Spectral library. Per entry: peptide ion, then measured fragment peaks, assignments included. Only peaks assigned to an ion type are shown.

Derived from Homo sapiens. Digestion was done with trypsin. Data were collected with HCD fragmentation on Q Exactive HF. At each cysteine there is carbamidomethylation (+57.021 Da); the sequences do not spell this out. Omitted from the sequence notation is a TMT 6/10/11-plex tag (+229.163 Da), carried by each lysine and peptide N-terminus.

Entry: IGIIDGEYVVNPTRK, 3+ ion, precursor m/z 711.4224
230.170 [999] [intact tag]  136.076 [361] [immonium Y]  927.534 [348] [b(7)+]  713.451 [247] [y(4)-NH3+]
513.360 [238] [b(3)+]  376.276 [221] [y(1)+]  400.276 [219] [b(2)+]  741.471 [219] [b(5)+]
315.259 [210] [a(1)+]  1090.598 [192] [b(8)+]  696.396 [175] [y(10)++]  343.254 [173] [b(1)+]
626.444 [132] [b(4)+]  943.588 [129] [y(6)+]  730.477 [128] [y(4)+]  798.493 [125] [b(6)+]
827.494 [113] [y(5)-NH3+]  485.365 [102] [a(3)+]  926.562 [102] [y(6)-NH3+]  844.520 [100] [y(5)+]
603.364 [95] [y(8)++]  895.504 [90] [y(14)++]  1506.812 [89] [y(11)+]  1391.787 [79] [y(10)+]
1205.720 [76] [y(8)+]  143.118 [67] [internal-GI-CO]  899.539 [67] [a(7)+]  616.398 [64] [y(3)-NH3+]
1189.665 [60] [b(9)+]  1619.895 [58] [y(12)+]  1042.656 [58] [y(7)+]  810.451 [53] [y(12)++]
753.908 [51] [y(11)++]  302.098 [47] [internal-DGE]  357.229 [46] [y(4)-NH3++]  350.134 [45] [internal-GEY]
171.113 [44] [internal-GI]  365.743 [44] [y(4)++]  515.350 [40] [y(2)-NH3+]  422.764 [38] [y(5)++]
229.119 [37] [internal-ID]  414.251 [32] [y(5)-NH3++]  187.071 [29] [internal-GE]
Match probability: 99%

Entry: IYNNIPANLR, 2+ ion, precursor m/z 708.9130
230.170 [999] [intact tag]  734.404 [434] [b(4)+]  175.119 [420] [y(1)+]  283.140 [212] [internal-PAN]
343.254 [208] [b(1)+]  1074.570 [204] [y(9)+]  570.336 [199] [y(5)+]  315.259 [196] [a(1)+]
620.361 [182] [b(3)+]  847.487 [176] [b(5)+]  553.310 [147] [y(5)-NH3+]  706.409 [127] [a(4)+]
158.092 [108] [y(1)-NH3+]  506.318 [97] [b(2)+]  819.493 [90] [a(5)+]  396.225 [86] [internal-NIPA]
136.076 [80] [immonium Y]  385.220 [75] [y(3)-NH3+]  911.505 [63] [y(8)+]  392.157 [54] [internal-YNN]
683.420 [50] [y(6)+]  797.464 [49] [y(7)+]  112.087 [47] [immonium R-NH3]
Match probability: 99%